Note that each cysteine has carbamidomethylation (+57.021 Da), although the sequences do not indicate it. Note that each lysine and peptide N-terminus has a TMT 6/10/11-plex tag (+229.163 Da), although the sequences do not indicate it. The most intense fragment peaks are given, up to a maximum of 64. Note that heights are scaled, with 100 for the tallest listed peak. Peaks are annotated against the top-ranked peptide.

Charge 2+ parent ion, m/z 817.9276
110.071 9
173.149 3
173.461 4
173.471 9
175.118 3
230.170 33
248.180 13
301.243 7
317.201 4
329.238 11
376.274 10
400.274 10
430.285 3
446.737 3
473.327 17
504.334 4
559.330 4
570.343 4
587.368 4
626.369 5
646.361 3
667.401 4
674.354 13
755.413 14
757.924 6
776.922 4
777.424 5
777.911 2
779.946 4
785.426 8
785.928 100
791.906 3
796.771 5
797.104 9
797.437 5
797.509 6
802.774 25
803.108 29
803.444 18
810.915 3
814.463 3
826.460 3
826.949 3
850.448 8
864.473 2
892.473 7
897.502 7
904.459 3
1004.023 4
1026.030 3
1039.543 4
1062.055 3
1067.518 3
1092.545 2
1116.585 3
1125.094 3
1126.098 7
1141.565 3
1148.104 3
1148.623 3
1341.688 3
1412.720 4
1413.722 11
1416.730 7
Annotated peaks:
785.928	parent-CH4SO++
230.170	cleaved tag
674.354	b4
376.274	y1
897.502	y5-CH4SO
797.437	y4-NH3
317.201	b1
559.330	b3
504.334	y2
667.401	y3
814.463	y4
646.361	a4
1141.565	y7-CH4SO
1067.518	b7-CH4SO
430.285	b2
904.459	b6-CH4SO
Candidate: SLEDM[Oxidation]FYQK
ID confidence: 90%
Also possible: n/a
Mods: oxidation on M5
Formula: C68[13C]8H117N13[15N]2O22S
Calculated mass: 1633.8427 Da
Intensity explained: 38%
Bond coverage: 8 of 8
Protein: V-type proton ATPase subunit (CTHT_0006530, G0RYF7)
Species: Chaetomium thermophilum
Observed mass: 1633.841 Da
Order not shown by the fragments: none

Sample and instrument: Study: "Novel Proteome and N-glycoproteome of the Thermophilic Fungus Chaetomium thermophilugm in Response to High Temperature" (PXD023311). Organism(s): Thermochaetoides thermophila. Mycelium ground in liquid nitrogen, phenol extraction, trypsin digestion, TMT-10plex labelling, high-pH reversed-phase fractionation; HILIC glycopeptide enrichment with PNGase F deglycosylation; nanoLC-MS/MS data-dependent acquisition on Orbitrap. Sample conditions: strain: CGMCC 3.17990; material: mycelium; medium: CCM medium; time: 3 days growth; temperature: 30, 50 and 55 °C mixed in one TMT set; fraction: 16. Protease used: trypsin. Mass spectrometer Q Exactive Plus, fragmentation HCD.